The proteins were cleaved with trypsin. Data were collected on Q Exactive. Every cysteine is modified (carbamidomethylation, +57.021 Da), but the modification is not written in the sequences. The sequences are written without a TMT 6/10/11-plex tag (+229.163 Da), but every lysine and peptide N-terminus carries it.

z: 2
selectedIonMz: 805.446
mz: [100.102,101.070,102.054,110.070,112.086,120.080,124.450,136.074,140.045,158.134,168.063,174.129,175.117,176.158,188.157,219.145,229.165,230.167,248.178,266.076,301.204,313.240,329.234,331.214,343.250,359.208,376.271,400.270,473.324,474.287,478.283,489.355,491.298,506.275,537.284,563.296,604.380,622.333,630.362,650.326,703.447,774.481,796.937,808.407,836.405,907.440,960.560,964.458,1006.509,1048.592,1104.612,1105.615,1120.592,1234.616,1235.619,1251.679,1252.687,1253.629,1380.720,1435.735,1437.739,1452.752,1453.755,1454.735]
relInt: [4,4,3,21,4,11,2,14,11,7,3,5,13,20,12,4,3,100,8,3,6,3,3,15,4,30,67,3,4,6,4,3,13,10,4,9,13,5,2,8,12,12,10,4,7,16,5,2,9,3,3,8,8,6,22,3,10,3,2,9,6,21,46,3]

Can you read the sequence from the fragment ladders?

The precursor ion at m/z 805.446 carries charge 2+, so its neutral mass is 1608.877 Da.

y series, read from the C-terminus, beginning at water plus a proton (19.018):
y1 376.271: +357.253 = K(+229.16)
y2 491.298: +115.027 = D
y3 604.380: +113.082 = L/I
y4 703.447: +99.067 = V
y5 774.481: +71.034 = A
y6 960.560: +186.079 = W
y8 1104.612: +144.052 = maybe G + S; order not shown
y9 1251.679: +147.067 = F
From the end of the y ladder to the whole peptide (MH+): 358.21 = E with the terminal +229.16

b ions, from the N-terminus, starting at a proton (1.007):
b1 359.208: +358.201 = E with the terminal +229.16
b2 506.275: +147.067 = F
b3 563.296: +57.021 = G
b4 650.326: +87.030 = S
b5 836.405: +186.079 = W
b6 907.440: +71.035 = A
b7 1006.509: +99.069 = V
b9 1234.616: +228.107 = maybe D + L/I, or E + V, or M + P; order not shown
(MH+ - H2O) less the final b ion: 357.26 = K(+229.16)

Match: EFGSWAVIDK, calculated mass 1608.892 Da. The steps do not tell L from I, so the letters chosen there are not shown by the ladders.

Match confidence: 99%
Explained peaks:
376.27 y1
491.30 y2
604.38 y3
703.45 y4
774.48 y5
960.56 y6
1104.61 y8
1251.68 y9
359.21 b1
506.28 b2
563.30 b3
650.33 b4
836.41 b5
907.44 b6
1006.51 b7
1234.62 b9
331.21 a1
478.28 a2
622.33 a4
808.41 a5
796.94 prec-NH3²⁺
102.05 Imm-E
120.08 Imm-F
230.17 tag ion